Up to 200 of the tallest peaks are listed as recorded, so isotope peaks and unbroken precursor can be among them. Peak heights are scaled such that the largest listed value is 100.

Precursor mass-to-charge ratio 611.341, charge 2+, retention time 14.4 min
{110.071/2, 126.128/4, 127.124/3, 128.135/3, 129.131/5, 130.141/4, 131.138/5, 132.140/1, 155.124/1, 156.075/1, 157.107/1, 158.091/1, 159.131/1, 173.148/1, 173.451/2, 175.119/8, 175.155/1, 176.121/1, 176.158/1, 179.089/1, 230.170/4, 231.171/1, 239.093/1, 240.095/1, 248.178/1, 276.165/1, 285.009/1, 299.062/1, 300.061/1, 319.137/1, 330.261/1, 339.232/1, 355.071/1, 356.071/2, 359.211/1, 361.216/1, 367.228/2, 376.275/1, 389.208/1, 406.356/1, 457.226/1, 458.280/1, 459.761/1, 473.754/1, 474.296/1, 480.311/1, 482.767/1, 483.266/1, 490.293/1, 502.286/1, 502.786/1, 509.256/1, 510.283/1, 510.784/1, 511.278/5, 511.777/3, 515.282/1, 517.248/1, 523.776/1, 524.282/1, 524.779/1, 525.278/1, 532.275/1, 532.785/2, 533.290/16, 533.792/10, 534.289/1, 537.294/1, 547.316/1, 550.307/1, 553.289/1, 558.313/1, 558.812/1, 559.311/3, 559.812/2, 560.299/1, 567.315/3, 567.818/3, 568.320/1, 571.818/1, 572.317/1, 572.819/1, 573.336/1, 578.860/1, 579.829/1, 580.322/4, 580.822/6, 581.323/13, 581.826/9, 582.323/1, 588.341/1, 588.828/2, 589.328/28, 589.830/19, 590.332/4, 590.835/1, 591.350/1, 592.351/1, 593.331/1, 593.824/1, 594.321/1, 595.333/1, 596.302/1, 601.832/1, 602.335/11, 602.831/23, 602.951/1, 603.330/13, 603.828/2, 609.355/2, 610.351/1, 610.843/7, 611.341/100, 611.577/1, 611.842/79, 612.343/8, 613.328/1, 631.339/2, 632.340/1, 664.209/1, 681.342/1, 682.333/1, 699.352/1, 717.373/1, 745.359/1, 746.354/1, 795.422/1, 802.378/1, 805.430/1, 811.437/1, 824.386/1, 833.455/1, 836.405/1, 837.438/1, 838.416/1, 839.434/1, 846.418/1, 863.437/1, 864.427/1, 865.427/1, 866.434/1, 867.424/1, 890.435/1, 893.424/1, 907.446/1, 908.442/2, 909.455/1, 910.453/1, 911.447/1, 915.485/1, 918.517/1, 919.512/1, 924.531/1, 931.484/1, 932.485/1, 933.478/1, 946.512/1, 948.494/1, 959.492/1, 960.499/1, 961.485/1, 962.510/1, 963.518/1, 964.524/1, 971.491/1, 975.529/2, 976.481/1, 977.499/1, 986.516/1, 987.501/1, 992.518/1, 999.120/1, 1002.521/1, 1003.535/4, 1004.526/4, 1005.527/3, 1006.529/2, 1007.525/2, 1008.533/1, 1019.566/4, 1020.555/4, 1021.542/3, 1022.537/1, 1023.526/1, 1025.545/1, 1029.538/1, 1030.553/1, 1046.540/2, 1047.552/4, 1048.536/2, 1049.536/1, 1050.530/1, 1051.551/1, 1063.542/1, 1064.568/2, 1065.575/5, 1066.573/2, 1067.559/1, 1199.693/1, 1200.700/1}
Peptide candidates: {"(tmt)-HIETTLTR with a sodium ion in place of a proton (+21.982 Da) (unlocalised)": 0.50, "something unlisted": 0.50}
Measured neutral mass: 1220.667 Da
What each peak is:
- 110.071: immonium H
- 126.128: reporter ion
- 127.124: reporter ion
- 128.135: reporter ion
- 129.131: reporter ion
- 130.141: reporter ion
- 131.138: reporter ion
- 132.140: reporter ion isotope
- 157.107: y1-H2O
- 158.091: y1-NH3
- 175.119: y1
- 176.121: y1 isotope
- 230.170: intact tag
- 231.171: intact tag isotope
- 276.165: y2
- 339.232: a1
- 367.228: b1
- 473.754: b6^2
- 480.311: b2
- 490.293: y4
- 515.282: b7-H2O^2
- 524.282: b7^2
- 524.779: b7^2 isotope
- 525.278: b7^2 2nd isotope
- 573.336: y5-H2O
- 591.350: y5
- 592.351: y5 isotope
- 602.335: precursor-H2O^2
- 602.831: precursor-NH3^2
- 603.330: precursor-NH3^2 isotope
- 603.828: precursor-NH3^2 2nd isotope
- 611.341: precursor^2
- 611.842: precursor^2 isotope
- 612.343: precursor^2 2nd isotope
- 613.328: b3-H2O
- 631.339: b3
- 632.340: b3 isotope
- 837.438: y7-H2O
- 838.416: y7-NH3
- 918.517: a6
- 919.512: a6 isotope
- 946.512: b6
- 1019.566: a7
- 1029.538: b7-H2O
- 1047.552: b7

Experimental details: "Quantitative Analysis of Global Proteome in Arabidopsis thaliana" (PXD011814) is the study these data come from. The sample under study is from Arabidopsis thaliana. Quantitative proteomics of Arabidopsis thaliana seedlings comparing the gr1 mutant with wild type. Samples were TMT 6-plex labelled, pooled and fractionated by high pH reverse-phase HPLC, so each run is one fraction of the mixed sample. Conditions of this sample: material: seedling. The peptides come from proteins digested with trypsin. Fragmentation: HCD; instrument: Q Exactive.